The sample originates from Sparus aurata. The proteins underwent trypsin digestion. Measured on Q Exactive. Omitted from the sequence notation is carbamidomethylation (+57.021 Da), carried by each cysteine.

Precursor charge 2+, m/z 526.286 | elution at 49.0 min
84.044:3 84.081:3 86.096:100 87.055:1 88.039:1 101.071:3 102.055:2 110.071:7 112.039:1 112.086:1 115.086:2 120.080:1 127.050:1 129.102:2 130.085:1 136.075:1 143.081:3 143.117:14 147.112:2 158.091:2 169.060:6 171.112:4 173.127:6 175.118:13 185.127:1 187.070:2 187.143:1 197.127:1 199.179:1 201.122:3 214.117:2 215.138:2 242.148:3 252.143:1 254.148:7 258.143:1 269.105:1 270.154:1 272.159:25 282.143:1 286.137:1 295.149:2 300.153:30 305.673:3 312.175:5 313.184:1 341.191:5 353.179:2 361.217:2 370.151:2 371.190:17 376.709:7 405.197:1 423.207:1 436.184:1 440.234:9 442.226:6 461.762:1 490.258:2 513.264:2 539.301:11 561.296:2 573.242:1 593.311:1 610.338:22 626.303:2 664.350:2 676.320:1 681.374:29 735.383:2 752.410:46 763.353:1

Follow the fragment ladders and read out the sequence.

A neutral mass of 1050.557 Da follows from the precursor at m/z 526.286 with charge 2+.

With water plus a proton (19.018) as the starting point, the y ladder from the C-terminus reads:
y1 175.118: +156.100 = R
y2 312.175: +137.057 = H
y3 440.234: +128.059 = Q
y4 539.301: +99.067 = V
y5 610.338: +71.037 = A
y6 681.374: +71.036 = A
y7 752.410: +71.036 = A
MH+ exceeds the last y ion by 299.15, corresponding to a gap, perhaps L/I + W

b fragments, read from the N-terminus, starting with one proton (1.007):
b ion 187.070: +186.063 = a gap, perhaps W, or A + D, or E + G
b ion 300.153: +113.083 = L/I
b ion 371.190: +71.037 = A
b ion 442.226: +71.036 = A
b ion 513.264: +71.038 = A

That gives <186.063>LAAAVQHR; these steps do not settle the rest. I and L are not distinguished.

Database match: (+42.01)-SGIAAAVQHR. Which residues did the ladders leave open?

The gap of 186.063 is (+42.01)-SG, calculated 186.064.
Whole peptide: calculated 1050.557 Da, measured 1050.557.

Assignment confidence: firm
Peak identities: y1+ (175.118), y2+ (312.175), y3+ (440.234), y4+ (539.301), y5+ (610.338), y5++ (305.673), y6+ (681.374), y6++ (341.191), y7+ (752.410), y7++ (376.709), y9++ (461.762), b2+ (187.070), b3+ (300.153), b4+ (371.190), b5+ (442.226), b6+ (513.264), y1-NH3+ (158.091), y2-NH3+ (295.149), y3-NH3+ (423.207), y5-NH3+ (593.311), y6-NH3+ (664.350), y7-NH3+ (735.383), b2-H2O+ (169.060), b3-H2O+ (282.143), b4-H2O+ (353.179), a1+ (102.055), a3+ (272.159), internal AA-CO (115.086), internal AA (143.081), internal GI-CO (143.117), internal GI (171.112), internal IA (185.127), internal AAA (214.117), internal GIA (242.148), internal GIAA (313.184), Imm-Q-NH3 (84.044), Imm-L/I (86.096), Imm-Q (101.071), Imm-H (110.071), Imm-R-NH3 (112.086)